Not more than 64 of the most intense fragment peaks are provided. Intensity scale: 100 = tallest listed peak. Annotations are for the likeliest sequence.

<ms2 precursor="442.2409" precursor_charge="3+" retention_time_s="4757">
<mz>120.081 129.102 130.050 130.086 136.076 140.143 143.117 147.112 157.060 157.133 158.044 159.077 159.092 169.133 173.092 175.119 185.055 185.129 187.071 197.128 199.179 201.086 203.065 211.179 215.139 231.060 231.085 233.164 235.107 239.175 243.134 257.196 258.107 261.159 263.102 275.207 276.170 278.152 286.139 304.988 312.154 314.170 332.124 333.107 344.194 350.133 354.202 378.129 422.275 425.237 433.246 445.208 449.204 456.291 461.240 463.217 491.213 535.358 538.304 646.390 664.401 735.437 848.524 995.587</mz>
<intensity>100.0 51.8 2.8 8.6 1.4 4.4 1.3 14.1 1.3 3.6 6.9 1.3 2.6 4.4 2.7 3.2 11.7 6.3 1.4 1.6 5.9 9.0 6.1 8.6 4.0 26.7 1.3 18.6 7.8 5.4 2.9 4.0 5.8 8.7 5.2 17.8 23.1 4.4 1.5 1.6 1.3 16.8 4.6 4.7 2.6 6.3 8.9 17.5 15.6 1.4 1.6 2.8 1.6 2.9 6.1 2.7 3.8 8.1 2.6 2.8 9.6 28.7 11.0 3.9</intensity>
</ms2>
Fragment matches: imm. F (120.081), y1-18 (129.102), y6 (735.437), y2 (275.207), internal-N[Deamidated]DF (378.129), internal-LAE (314.170), y3 (422.275), y1 (147.112), y7 (848.524), y5 (664.401), y1-17 (130.086), y4 (535.358), internal-FLAE (461.240), y2-18 (257.196), y8 (995.587), internal-N[Deamidated]DFL (491.213), y5-18 (646.390)
Proposed peptide: VN[Deamidated]DFLAEIFKK (98%)
Monoisotopic mass: 1323.7075 Da
Precursor mass error: -5.0 ppm
Bonds covered: 8 of 10
From protein: Cytoskeleton-associated protein 5 (Ckap5, A2AGT5)
Position in protein: 1829-1839
Species: Mus musculus
Precursor neutral mass: 1323.701 Da
Order taken from the database: V1-D3

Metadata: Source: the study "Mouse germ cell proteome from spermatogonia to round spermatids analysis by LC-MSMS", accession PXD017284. In terms of species, the sample is from Mus musculus. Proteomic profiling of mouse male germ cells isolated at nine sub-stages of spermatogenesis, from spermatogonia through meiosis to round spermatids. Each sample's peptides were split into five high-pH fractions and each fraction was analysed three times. Experimental condition: material: male germ cells; fraction: fraction 4. Digestion: trypsin. Fragmentation: HCD; instrument: Q Exactive HF.